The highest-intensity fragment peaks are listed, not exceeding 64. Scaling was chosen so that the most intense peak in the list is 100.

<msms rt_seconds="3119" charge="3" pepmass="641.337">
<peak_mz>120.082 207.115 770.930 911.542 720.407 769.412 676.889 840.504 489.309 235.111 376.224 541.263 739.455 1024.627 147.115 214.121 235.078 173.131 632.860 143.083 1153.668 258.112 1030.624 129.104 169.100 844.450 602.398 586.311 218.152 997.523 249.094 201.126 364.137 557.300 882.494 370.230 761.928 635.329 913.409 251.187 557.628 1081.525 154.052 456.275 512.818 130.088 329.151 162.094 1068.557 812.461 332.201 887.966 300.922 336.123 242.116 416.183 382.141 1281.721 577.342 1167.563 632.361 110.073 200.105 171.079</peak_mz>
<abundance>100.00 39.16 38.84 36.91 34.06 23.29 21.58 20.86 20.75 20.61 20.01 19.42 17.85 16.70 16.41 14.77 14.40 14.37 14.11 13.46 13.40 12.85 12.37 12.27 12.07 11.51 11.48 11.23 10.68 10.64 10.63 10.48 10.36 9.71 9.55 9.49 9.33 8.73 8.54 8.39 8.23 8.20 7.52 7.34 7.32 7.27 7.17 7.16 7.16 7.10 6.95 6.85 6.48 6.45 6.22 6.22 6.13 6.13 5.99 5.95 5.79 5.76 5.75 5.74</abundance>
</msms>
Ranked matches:
1. FSM[+15.9949]TSAQEIATHIIGTAK [moderate]
2. FSM[+15.9949]TSAQEIATHILGTAK [very weak]
Leucine and isoleucine cannot be told apart here.
Neutral mass: 1920.989 Da
Peak labels for the leading candidate: immonium H = 110.073; immonium F = 120.082; y1-H2O = 129.104; y1-NH3 = 130.088; y1 = 147.115; internal AQ = 200.105; y2-NH3 = 201.126; a2 = 207.115; y2 = 218.152; internal SM[+15.9949] = 235.078; b2 = 235.111; internal M[+15.9949]T = 249.094; internal QE = 258.112; internal AQE = 329.151; b3-H2O = 364.137; y7(2+) = 370.230; y4 = 376.224; internal SAQE = 416.183; y9(2+) = 456.275; y5 = 489.309; y10(2+) = 512.818; y11(2+) = 577.342; y6 = 602.398; y12-H2O(2+) = 632.361; y12-NH3(2+) = 632.860; parent-H2O(3+) = 635.329; y13(2+) = 676.889; y14(2+) = 720.407; y7 = 739.455; y15-H2O(2+) = 761.928; y15(2+) = 770.930; y8 = 840.504; y16(2+) = 844.450; y17(2+) = 887.966; y9 = 911.542; y10 = 1024.627; y11 = 1153.668; y12 = 1281.721
Probable second peptide in the scan: AAAADLGYFNIR, 2+, precursor 641.34. Ions: b2 = 143.083; b3 = 214.121; y6 = 769.412; y7 = 882.494; y8 = 997.523; y9 = 1068.557

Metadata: Sample details: material: bacterial cells; medium: meat simulation medium; time: exponential growth phase. The enzyme used for digestion was trypsin. Which instrument and fragmentation? Q Exactive HF-X and HCD.